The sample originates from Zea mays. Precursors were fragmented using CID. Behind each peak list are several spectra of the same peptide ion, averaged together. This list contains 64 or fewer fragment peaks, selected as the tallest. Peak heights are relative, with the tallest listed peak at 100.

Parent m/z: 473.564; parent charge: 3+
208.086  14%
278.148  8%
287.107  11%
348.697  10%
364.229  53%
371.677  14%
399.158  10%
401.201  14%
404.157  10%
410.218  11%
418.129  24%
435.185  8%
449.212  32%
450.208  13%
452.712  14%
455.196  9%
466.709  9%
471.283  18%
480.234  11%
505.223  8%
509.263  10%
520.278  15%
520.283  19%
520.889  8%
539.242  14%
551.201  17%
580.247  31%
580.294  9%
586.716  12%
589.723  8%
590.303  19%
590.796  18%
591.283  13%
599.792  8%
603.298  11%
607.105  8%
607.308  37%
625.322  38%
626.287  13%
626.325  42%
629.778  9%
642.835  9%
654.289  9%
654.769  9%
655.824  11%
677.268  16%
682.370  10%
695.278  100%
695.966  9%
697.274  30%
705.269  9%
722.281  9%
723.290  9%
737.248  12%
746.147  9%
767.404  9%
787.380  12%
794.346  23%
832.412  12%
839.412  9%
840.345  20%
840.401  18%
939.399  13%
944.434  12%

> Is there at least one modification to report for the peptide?
No modifications to list.

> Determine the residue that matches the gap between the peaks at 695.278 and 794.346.
For a gap of 99.068, the match is valine (V), with residue mass 99.068.

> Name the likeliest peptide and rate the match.
ILHSSSVDMGNMK [high, 99%]

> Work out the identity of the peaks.
278.148 y2 | 364.229 b3 | 399.158 int. HSSS | 418.129 int. DMGN | 449.212 y4 | 450.208 y4 isotope | 520.283 b5-H2O | 580.247 y5 | 607.308 b6-H2O | 625.322 b6 | 677.268 y6-H2O | 695.278 y6 | 794.346 y7 | 839.412 b8

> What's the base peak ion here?
The peak at m/z 695.278 belongs to y6, i.e. the last 6 residues (DMGNMK), charge 1+.

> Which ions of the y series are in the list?
y2, y4, y5, y6 and y7.

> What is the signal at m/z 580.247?
m/z 580.247 is identified as y5, representing the last 5 residues (MGNMK), charge 1+.